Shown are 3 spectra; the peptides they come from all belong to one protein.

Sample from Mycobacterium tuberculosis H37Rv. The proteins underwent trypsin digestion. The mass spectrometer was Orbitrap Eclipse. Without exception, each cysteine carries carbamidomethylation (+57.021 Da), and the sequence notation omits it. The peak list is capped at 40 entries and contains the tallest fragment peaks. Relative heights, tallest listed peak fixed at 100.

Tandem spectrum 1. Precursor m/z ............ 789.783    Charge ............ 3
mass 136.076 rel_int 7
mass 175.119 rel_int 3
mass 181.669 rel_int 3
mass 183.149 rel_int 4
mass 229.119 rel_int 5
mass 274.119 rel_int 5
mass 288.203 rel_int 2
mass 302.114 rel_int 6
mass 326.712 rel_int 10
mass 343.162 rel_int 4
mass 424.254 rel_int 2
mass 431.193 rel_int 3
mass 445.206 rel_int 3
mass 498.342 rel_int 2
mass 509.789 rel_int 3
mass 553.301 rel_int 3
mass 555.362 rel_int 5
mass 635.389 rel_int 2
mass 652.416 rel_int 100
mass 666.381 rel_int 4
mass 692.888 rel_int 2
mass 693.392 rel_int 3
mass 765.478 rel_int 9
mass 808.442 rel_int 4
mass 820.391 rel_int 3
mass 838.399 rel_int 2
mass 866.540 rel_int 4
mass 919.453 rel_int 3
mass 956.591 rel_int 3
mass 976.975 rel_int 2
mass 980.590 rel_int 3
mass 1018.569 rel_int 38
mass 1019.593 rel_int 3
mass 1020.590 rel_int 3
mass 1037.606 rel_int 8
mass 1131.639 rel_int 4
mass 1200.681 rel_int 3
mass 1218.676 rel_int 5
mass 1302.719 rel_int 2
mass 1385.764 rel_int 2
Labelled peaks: y1 at 175.119; y2 at 288.203; y4 at 498.342; y5 at 555.362; y6 at 652.416; y6 2+ at 326.712; y8 at 866.540; y9 at 980.590; y10 at 1037.606; y11 at 1200.681; b2 at 229.119; b6 at 553.301; b7 at 666.381; y6-NH3 at 635.389; y10-H2O at 1019.593; y10-NH3 at 1020.590; int(DLGG) at 343.162; imm Y at 136.076
Peptide: IDLGGPIVSTLTYGNTIPGPLIR, probability 0.99

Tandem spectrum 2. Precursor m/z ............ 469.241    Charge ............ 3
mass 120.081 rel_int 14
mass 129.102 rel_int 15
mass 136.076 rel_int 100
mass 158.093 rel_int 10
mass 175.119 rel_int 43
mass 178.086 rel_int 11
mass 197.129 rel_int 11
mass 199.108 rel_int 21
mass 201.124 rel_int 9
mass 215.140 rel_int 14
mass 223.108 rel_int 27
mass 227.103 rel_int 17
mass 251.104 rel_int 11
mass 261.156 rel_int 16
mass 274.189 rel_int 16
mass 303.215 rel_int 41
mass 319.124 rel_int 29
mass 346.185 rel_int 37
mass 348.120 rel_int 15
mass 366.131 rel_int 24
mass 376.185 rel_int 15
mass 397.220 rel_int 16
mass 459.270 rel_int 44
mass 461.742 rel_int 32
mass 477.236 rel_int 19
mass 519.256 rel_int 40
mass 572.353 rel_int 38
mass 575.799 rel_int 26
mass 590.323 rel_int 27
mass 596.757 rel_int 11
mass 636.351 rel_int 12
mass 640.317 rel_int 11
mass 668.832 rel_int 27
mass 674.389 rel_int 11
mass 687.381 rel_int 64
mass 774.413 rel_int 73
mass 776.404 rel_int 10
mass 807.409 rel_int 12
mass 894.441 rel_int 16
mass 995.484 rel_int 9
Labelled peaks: y1 at 175.119; y2 at 303.215; y5 at 636.351; y7 at 807.409; y8 at 894.441; y9 at 995.484; b2 at 227.103; y1-NH3 at 158.093; a2 at 199.108; imm F at 120.081
Peptide: PELATSGNAFDKR, probability 0.99

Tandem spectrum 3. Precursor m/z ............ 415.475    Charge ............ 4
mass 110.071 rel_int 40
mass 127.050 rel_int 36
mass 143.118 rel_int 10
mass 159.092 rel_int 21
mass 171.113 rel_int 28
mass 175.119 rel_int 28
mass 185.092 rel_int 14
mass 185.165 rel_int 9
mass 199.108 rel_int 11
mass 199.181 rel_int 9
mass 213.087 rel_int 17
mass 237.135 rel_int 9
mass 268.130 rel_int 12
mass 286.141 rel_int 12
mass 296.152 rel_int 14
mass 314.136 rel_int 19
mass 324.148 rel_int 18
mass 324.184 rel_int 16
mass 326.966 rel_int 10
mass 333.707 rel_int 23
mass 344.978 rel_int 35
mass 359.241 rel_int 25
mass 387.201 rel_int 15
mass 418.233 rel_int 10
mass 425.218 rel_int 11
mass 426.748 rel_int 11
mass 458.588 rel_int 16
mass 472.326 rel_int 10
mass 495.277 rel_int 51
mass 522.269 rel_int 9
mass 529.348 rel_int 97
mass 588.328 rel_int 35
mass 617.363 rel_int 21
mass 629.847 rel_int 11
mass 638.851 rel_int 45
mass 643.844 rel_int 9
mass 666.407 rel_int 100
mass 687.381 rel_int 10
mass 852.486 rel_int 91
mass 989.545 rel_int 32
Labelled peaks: y1 at 175.119; y3 at 359.241; y4 at 472.326; y5 at 529.348; y6 at 666.407; y6 2+ at 333.707; y7 at 852.486; y7 2+ at 426.748; y8 at 989.545; y8 2+ at 495.277; y10 2+ at 588.328; y11 2+ at 638.851; y12 2+ at 687.381; y12 3+ at 458.588; b2 at 171.113; b3 at 286.141; y7-NH3 2+ at 418.233; y11-H2O 2+ at 629.847; b3-H2O at 268.130; a2 at 143.118; int(DP-CO) at 185.092; int(PT) at 199.108; int(DP) at 213.087; int(VH) at 237.135; int(HW-CO) at 296.152; int(DPT) at 314.136; int(HW) at 324.148; int(TSVH) at 425.218; int(PTSVH) at 522.269; imm H at 110.071; imm W at 159.092
Peptide: LGDPTSVHWHGIALR, probability 0.99

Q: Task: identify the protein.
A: Multicopper oxidase MmcO (mmcO, I6WZK7).

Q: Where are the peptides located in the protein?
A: PELATSGNAFDKR (2-14), IDLGGPIVSTLTYGNTIPGPLIR (76-98), LGDPTSVHWHGIALR (113-127).

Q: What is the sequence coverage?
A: Out of 504 residues, 51; that is 10%.